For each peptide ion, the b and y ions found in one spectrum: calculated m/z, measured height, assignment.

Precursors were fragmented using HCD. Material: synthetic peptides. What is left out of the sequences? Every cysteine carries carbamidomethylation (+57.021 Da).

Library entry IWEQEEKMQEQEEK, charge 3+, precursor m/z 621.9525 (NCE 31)
- productMz:147.113 | rel:0.09 | assignment:y1
- productMz:276.155 | rel:0.15 | assignment:y2
- productMz:300.171 | rel:0.30 | assignment:b2
- productMz:405.198 | rel:0.05 | assignment:y3
- productMz:429.213 | rel:0.03 | assignment:b3
- productMz:461.203 | rel:0.01 | assignment:y7 2+
- productMz:525.250 | rel:0.07 | assignment:y8 2+
- productMz:533.257 | rel:0.09 | assignment:y4
- productMz:557.272 | rel:0.01 | assignment:b4
- productMz:589.772 | rel:0.07 | assignment:y9 2+
- productMz:654.293 | rel:0.10 | assignment:y10 2+
- productMz:662.299 | rel:0.11 | assignment:y5
- productMz:718.322 | rel:0.23 | assignment:y11 2+
- productMz:782.843 | rel:1.00 | assignment:y12 2+
- productMz:790.358 | rel:0.13 | assignment:y6
- productMz:815.357 | rel:0.01 | assignment:b6
- productMz:875.883 | rel:0.78 | assignment:y13 2+
- productMz:921.398 | rel:0.21 | assignment:y7
- productMz:1049.493 | rel:0.12 | assignment:y8
- productMz:1178.536 | rel:0.09 | assignment:y9
- productMz:1307.578 | rel:0.08 | assignment:y10
- productMz:1435.637 | rel:0.02 | assignment:y11

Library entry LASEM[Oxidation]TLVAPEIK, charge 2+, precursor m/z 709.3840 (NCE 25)
- productMz:147.113 | rel:0.10 | assignment:y1
- productMz:185.128 | rel:0.21 | assignment:b2
- productMz:260.197 | rel:0.18 | assignment:y2
- productMz:272.160 | rel:0.08 | assignment:b3
- productMz:389.239 | rel:0.03 | assignment:y3
- productMz:401.203 | rel:0.08 | assignment:b4
- productMz:486.292 | rel:1.00 | assignment:y4
- productMz:509.286 | rel:0.10 | assignment:y9 2+
- productMz:548.238 | rel:0.08 | assignment:b5
- productMz:557.329 | rel:0.92 | assignment:y5
- productMz:573.807 | rel:0.05 | assignment:y10 2+
- productMz:617.323 | rel:0.23 | assignment:y11 2+
- productMz:649.286 | rel:0.10 | assignment:b6
- productMz:652.842 | rel:0.10 | assignment:y12 2+
- productMz:656.398 | rel:0.62 | assignment:y6
- productMz:762.370 | rel:0.13 | assignment:b7
- productMz:769.482 | rel:0.26 | assignment:y7
- productMz:861.439 | rel:0.21 | assignment:b8
- productMz:870.529 | rel:0.41 | assignment:y8
- productMz:932.476 | rel:0.23 | assignment:b9
- productMz:1017.565 | rel:0.28 | assignment:y9
- productMz:1146.608 | rel:0.08 | assignment:y10
- productMz:1158.571 | rel:0.05 | assignment:b11
- productMz:1233.640 | rel:0.23 | assignment:y11
- productMz:1304.677 | rel:0.05 | assignment:y12

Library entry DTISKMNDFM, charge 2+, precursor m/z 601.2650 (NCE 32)
- productMz:150.058 | rel:0.80 | assignment:y1
- productMz:217.082 | rel:0.44 | assignment:b2
- productMz:297.127 | rel:0.20 | assignment:y2
- productMz:330.166 | rel:0.06 | assignment:b3
- productMz:417.198 | rel:0.08 | assignment:b4
- productMz:676.333 | rel:0.14 | assignment:b6
- productMz:785.332 | rel:0.16 | assignment:y6
- productMz:790.376 | rel:0.11 | assignment:b7
- productMz:872.364 | rel:0.71 | assignment:y7
- productMz:905.403 | rel:1.00 | assignment:b8
- productMz:985.448 | rel:0.28 | assignment:y8
- productMz:1052.472 | rel:0.06 | assignment:b9

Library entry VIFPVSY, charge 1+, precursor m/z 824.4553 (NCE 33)
- productMz:182.081 | rel:0.07 | assignment:y1
- productMz:213.160 | rel:0.45 | assignment:b2
- productMz:269.113 | rel:0.42 | assignment:y2
- productMz:360.228 | rel:0.09 | assignment:b3
- productMz:368.182 | rel:0.09 | assignment:y3
- productMz:457.281 | rel:0.13 | assignment:b4
- productMz:465.234 | rel:1.00 | assignment:y4
- productMz:556.349 | rel:0.02 | assignment:b5
- productMz:612.303 | rel:0.40 | assignment:y5
- productMz:643.381 | rel:0.02 | assignment:b6

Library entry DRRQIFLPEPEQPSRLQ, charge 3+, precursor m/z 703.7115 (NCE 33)
- productMz:147.076 | rel:0.25 | assignment:y1
- productMz:214.622 | rel:0.04 | assignment:b3 2+
- productMz:260.160 | rel:0.07 | assignment:y2
- productMz:278.651 | rel:0.11 | assignment:b4 2+
- productMz:335.193 | rel:0.07 | assignment:b5 2+
- productMz:408.727 | rel:0.36 | assignment:b6 2+
- productMz:465.269 | rel:0.39 | assignment:b7 2+
- productMz:477.754 | rel:0.29 | assignment:y8 2+
- productMz:513.796 | rel:0.11 | assignment:b8 2+
- productMz:578.317 | rel:1.00 | assignment:b9 2+
- productMz:590.801 | rel:0.07 | assignment:y10 2+
- productMz:600.346 | rel:0.54 | assignment:y5
- productMz:626.844 | rel:0.07 | assignment:b10 2+
- productMz:691.365 | rel:0.29 | assignment:b11 2+
- productMz:728.405 | rel:0.29 | assignment:y6
- productMz:755.394 | rel:0.29 | assignment:b12 2+
- productMz:847.436 | rel:0.07 | assignment:b14 2+
- productMz:857.448 | rel:0.11 | assignment:y7
- productMz:929.532 | rel:0.04 | assignment:b7
- productMz:954.500 | rel:0.68 | assignment:y8
- productMz:1083.543 | rel:0.07 | assignment:y9
- productMz:1180.596 | rel:0.21 | assignment:y10

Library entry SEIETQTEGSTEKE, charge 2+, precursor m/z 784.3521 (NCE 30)
- productMz:148.060 | rel:0.04 | assignment:y1
- productMz:217.082 | rel:1.00 | assignment:b2
- productMz:276.155 | rel:0.19 | assignment:y2
- productMz:330.166 | rel:0.31 | assignment:b3
- productMz:405.198 | rel:0.09 | assignment:y3
- productMz:459.209 | rel:0.17 | assignment:b4
- productMz:506.246 | rel:0.12 | assignment:y4
- productMz:555.251 | rel:0.04 | assignment:y10 2+
- productMz:560.256 | rel:0.06 | assignment:b5
- productMz:593.278 | rel:0.08 | assignment:y5
- productMz:650.299 | rel:0.28 | assignment:y6
- productMz:676.315 | rel:0.05 | assignment:y12 2+
- productMz:779.342 | rel:0.17 | assignment:y7
- productMz:880.389 | rel:0.42 | assignment:y8
- productMz:1008.448 | rel:0.16 | assignment:y9
- productMz:1109.496 | rel:0.62 | assignment:y10
- productMz:1238.538 | rel:0.47 | assignment:y11
- productMz:1351.622 | rel:0.18 | assignment:y12

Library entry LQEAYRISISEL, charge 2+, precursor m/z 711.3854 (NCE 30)
- productMz:132.102 | rel:0.11 | assignment:y1
- productMz:242.150 | rel:0.81 | assignment:b2
- productMz:261.145 | rel:0.12 | assignment:y2
- productMz:348.177 | rel:0.12 | assignment:y3
- productMz:371.193 | rel:0.29 | assignment:b3
- productMz:645.838 | rel:0.21 | assignment:b11 2+
- productMz:761.394 | rel:0.13 | assignment:b6
- productMz:874.478 | rel:0.22 | assignment:b7
- productMz:961.510 | rel:0.18 | assignment:b8
- productMz:980.541 | rel:0.25 | assignment:y8
- productMz:1051.578 | rel:0.32 | assignment:y9
- productMz:1074.594 | rel:0.33 | assignment:b9
- productMz:1161.626 | rel:0.25 | assignment:b10
- productMz:1180.621 | rel:1.00 | assignment:y10
- productMz:1290.669 | rel:0.18 | assignment:b11